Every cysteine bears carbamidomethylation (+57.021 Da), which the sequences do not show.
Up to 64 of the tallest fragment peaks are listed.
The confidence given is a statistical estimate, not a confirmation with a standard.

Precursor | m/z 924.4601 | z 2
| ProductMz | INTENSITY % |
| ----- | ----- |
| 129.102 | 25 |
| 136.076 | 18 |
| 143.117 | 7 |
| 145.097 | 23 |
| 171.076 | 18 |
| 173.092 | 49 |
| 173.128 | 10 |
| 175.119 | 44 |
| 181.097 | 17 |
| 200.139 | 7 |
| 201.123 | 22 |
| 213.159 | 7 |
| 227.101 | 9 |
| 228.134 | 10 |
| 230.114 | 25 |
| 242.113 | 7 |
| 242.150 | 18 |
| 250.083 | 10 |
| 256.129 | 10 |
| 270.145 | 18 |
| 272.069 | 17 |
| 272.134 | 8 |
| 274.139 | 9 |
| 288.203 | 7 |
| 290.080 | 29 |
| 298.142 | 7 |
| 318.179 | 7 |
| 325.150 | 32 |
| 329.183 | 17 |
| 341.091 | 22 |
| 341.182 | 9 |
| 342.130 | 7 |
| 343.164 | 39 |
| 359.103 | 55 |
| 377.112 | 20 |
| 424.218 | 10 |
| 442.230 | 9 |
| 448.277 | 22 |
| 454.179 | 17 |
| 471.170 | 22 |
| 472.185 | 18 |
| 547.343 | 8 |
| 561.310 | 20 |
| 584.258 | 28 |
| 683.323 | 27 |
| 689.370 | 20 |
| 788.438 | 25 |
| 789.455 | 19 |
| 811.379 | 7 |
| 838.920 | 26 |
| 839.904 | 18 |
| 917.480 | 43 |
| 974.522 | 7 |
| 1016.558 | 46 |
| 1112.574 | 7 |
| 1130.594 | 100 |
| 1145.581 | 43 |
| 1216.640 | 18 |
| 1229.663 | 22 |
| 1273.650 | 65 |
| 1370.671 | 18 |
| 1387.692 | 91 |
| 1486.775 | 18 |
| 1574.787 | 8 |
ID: TATSVNGAEVEVQSWLR via the M+1 peak
Confidence: favoured
Alternatives: TATSVN(+0.98)GAEVEVQSWLR (outside chance)
Either deamidation, or the instrument picked a heavier isotope.
Organism: Homo sapiens
Observed mass: 1846.906 Da (M+1 peak)
Ions assigned (top candidate):
| m/z | ion |
|---|---|
| 145.10 | a2+ |
| 173.09 | b2+ |
| 175.12 | y1+ |
| 200.14 | int(VQ-CO) |
| 228.13 | int(VQ) |
| 256.13 | b3-H2O+ |
| 274.14 | b3+ |
| 288.20 | y2+ |
| 343.16 | b4-H2O+ |
| 442.23 | b5-H2O+ |
| 561.31 | y4+ |
| 689.37 | y5+ |
| 788.44 | y6+ |
| 917.48 | y7+ |
| 1016.56 | y8+ |
| 1145.58 | y9+ |
| 1216.64 | y10+ |
| 1273.65 | y11+ |
| 1370.67 | y12-NH3+ |
| 1387.69 | y12+ |
| 1486.78 | y13+ |

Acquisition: The sample is from Homo sapiens. Recorded for this sample: clinical group: rheumatoid arthritis; material: CD56+ NK cells; treatment: tocilizumab; time: 4 months; method: LC-MS/MS Q Exactive. Peptides were generated by digestion with trypsin. Note that fragmentation was by HCD.